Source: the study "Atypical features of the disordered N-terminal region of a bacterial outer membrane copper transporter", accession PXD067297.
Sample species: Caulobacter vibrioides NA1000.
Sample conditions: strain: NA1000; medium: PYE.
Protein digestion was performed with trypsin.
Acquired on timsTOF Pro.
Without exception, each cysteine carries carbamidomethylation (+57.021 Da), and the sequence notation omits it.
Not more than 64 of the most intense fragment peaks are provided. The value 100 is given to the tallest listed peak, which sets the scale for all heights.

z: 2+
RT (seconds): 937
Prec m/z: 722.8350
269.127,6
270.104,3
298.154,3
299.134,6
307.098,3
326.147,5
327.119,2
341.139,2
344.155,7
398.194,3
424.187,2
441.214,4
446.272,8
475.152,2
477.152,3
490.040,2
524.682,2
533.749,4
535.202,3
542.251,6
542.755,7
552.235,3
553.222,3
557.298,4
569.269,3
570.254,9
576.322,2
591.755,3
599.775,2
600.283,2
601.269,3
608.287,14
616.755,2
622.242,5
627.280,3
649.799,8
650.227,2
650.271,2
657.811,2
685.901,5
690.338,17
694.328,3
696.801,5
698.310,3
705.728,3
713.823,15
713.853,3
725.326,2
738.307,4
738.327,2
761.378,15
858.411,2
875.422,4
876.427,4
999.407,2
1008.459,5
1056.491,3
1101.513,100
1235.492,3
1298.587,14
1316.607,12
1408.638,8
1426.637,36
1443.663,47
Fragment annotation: y4 446.27 | y6 +DE 690.34 | y7 +A 761.38 | y8 +N 875.42 | y10 +PE 1101.51 | y11^2 +N 608.29 | y12 +T 1316.61 | y13^2 +A 694.33 | b4 344.16 | b5 +P 441.21 | b6 +E 570.25 | b10 999.41 | y5-H2O 557.30 | y8-NH3 858.41 | y10-H2O^2 542.25 | y10-NH3^2 542.76 | y11-NH3^2 599.78 | y12-H2O 1298.59 | y12-H2O^2 649.80 | b4-H2O 326.15 | b5-NH3 424.19 | b6-H2O 552.24 | b6-NH3 553.22 | b8-NH3 738.31 | p-H2O^2 713.82 | y8 M+1 876.43
Peptide matches:
  GATNPENADEGTIR, high, 99%
Modified residues: none | Monoisotopic mass: 1443.6590 Da | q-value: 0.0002 | Taxon: Caulobacter vibrioides | Termini: one end was not made by the enzyme | Stretches of unproven order: D9-E10, G11-R14